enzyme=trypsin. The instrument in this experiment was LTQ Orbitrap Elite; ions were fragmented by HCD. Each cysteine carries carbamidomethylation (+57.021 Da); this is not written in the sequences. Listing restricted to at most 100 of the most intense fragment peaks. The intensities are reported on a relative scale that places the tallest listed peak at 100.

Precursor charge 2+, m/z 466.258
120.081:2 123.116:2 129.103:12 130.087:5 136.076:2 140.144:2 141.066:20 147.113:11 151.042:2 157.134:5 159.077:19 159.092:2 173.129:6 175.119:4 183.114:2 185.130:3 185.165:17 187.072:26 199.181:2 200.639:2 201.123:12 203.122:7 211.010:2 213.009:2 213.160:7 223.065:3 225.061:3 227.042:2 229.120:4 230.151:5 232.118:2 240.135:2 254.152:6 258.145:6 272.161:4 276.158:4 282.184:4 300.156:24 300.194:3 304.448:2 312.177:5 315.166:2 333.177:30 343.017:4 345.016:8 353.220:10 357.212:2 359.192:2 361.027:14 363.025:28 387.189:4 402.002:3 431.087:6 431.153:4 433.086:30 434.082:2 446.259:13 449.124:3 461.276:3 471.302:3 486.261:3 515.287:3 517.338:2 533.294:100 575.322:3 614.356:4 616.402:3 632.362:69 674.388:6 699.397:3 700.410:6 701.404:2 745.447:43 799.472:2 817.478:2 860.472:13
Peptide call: ADLVSIGEK (high)
Molecular formula: C40H70N10O15
Fragment ions: {"y1": 147.113, "y2": 276.158, "y3": 333.177, "y4": 446.259, "y5": 533.294, "y6": 632.362, "y7": 745.447, "y8": 860.472, "b2": 187.072, "b3": 300.156, "b5": 486.261, "y1-H2O": 129.103, "y1-NH3": 130.087, "y2-H2O": 258.145, "y3-H2O": 315.166, "y5-H2O": 515.287, "y6-H2O": 614.356, "a2": 159.077, "a3": 272.161, "int. SI-CO": 173.129, "int. SI-H2O": 183.114, "int. LV-CO": 185.165, "int. SI": 201.123, "int. LV": 213.160, "int. DL": 229.120, "int. LVS-H2O": 282.184, "int. LVS": 300.194, "int. VSIG": 357.212, "int. SIGE": 387.189}